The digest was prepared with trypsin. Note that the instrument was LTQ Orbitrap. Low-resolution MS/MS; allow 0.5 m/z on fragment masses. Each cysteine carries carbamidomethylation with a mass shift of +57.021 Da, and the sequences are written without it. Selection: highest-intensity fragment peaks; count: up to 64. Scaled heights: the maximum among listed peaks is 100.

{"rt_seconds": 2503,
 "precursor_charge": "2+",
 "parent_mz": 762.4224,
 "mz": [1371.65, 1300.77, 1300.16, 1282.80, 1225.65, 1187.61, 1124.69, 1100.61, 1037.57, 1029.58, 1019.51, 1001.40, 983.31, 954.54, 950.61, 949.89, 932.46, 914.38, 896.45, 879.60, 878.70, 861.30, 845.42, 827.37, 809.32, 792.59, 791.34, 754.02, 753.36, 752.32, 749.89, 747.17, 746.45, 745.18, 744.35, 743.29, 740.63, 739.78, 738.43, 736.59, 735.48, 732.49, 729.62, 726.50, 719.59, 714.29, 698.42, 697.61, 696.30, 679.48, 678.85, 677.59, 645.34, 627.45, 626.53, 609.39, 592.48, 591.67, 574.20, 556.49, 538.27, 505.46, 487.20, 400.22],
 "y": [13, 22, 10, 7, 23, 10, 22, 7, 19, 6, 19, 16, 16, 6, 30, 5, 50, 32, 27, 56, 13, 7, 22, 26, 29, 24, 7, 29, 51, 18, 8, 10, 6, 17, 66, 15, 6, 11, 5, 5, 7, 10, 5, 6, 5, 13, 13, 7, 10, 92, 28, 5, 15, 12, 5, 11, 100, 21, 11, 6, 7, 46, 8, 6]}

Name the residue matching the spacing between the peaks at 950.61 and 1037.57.
With a residue mass of 87.03, serine (S) matches the gap of 86.96.

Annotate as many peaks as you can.
592.48 [y6], 679.48 [y7], 879.60 [y9], 753.36 [prec-H2O(2+)], 932.46 [b11], 505.46 [y5], 950.61 [y10], 792.59 [y8], 1225.65 [y13], 1300.77 [b15], 845.42 [b10], 1124.69 [y12], 1019.51 [b12], 1037.57 [y11], 645.34 [b8], 1371.65 [b16], 698.42 [y15(2+)], 627.45 [b8-H2O], 574.20 [b7], 732.49 [b9], 1187.61 [b14], 487.20 [b6], 1282.80 [b15-H2O], 400.22 [b5]

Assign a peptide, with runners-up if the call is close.
- AGAVTSSASLSSPALAK(+6.02): near certain

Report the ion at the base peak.
At m/z 592.48: y6, corresponding to the last 6 residues (SPALAK), charge 1+.

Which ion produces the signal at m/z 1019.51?
The m/z 1019.51 peak is b12, meaning the first 12 residues (AGAVTSSASLSS), charge 1+.

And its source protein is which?
Treacle protein (Tcof1, O08784), residues 582 to 598.

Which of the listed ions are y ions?
y5, y6, y7, y8, y9, y10, y11, y12, y13 and y15.